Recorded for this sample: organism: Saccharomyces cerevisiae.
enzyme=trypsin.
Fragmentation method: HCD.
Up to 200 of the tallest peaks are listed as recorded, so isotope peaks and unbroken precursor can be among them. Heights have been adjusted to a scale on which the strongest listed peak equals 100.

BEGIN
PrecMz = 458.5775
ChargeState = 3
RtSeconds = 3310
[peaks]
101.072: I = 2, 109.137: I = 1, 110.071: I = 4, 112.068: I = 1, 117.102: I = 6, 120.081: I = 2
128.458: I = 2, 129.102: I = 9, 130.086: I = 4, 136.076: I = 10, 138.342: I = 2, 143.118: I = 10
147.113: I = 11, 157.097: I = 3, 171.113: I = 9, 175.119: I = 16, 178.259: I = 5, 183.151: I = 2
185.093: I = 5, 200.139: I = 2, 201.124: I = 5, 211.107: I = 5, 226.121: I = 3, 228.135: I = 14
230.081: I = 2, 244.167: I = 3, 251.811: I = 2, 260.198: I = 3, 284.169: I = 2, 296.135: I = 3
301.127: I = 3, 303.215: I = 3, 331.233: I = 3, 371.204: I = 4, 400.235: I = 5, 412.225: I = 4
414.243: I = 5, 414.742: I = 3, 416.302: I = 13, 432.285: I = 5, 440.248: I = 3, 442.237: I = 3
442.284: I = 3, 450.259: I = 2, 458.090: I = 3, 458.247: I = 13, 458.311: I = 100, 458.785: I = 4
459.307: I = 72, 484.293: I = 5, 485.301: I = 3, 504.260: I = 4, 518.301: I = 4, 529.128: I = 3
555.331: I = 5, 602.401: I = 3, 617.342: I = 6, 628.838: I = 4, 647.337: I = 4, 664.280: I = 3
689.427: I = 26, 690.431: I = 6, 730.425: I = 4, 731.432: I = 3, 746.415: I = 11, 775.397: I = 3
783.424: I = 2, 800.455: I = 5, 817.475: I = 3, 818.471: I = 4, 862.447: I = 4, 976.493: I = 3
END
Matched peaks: 228.135: b2, 147.113: y1, 136.076: imm. Y, 129.102: y1-H2O, 555.331: y5, 211.107: b2-NH3, 371.204: y3, 130.086: y1-NH3, 110.071: imm. H, 862.447: y8, 296.135: internal ASH, 976.493: y9, 442.237: y4, 775.397: y7, 200.139: a2, 284.169: y2, 101.072: imm. Q
Call: VQAVNSGYIASHK
Confidence: 0.99
Mods: none; Monoisotopic mass: 1372.7099 Da; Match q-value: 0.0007; Precursor neutral mass: 1372.711 Da; Order not shown by the fragments: V1-Q2, A3-V4, G7-Y8